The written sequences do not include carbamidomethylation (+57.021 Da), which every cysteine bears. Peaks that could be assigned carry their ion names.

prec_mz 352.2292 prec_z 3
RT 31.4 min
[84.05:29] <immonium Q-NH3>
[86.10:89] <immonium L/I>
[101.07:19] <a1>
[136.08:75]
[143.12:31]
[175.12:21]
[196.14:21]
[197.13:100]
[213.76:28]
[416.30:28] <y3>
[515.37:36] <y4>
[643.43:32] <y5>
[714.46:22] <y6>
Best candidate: QIVAQVIRK
Reliability: 99%
Elemental formula: C47H87N15O12; Precursor error: -0.1 ppm; Matched intensity: 48%; Cleavages seen: 4 of 8; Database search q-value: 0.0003; Order not fixed by the main ion series: Q1-V3, I7-K9

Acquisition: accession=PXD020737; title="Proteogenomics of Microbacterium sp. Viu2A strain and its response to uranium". The sample analysed here came from Microbacterium sp. Conditions of this sample: strain: Viu2A. Digestion protease: trypsin. The data come from Q Exactive HF.